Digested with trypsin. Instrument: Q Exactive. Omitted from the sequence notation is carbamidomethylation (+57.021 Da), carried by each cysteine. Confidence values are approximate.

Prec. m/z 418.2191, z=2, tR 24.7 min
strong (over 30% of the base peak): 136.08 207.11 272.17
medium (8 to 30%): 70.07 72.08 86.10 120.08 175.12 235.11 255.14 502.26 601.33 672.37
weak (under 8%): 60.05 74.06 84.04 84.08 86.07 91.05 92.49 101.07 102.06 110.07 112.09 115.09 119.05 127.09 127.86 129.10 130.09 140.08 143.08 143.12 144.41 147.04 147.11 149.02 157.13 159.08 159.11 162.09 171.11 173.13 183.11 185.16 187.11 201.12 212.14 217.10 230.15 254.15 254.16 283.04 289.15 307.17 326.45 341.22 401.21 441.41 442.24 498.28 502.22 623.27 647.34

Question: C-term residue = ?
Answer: R (arginine).

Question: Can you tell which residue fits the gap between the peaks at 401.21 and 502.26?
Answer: Difference 101.05, in line with threonine (T) (residue mass 101.05).

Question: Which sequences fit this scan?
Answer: YAVTEPR
Confidence: 99%

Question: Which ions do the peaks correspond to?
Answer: 70.07: immonium P, 72.08: immonium V, 74.06: immonium T, 84.04: immonium E-H2O, 102.06: immonium E, 112.09: immonium R-NH3, 136.08: immonium Y, 143.12: int(AV-CO), 171.11: int(AV), 173.13: int(VT-CO), 175.12: y1, 183.11: int(VT-H2O), 201.12: int(VT), 207.11: a2, 217.10: b2-H2O, 235.11: b2, 254.16: y2-H2O, 255.14: y2-NH3, 272.17: y2, 401.21: y3, 502.26: y4, 601.33: y5, 672.37: y6

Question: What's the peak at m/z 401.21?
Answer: The m/z 401.21 peak is y3, meaning the last 3 residues (EPR), charge 1+.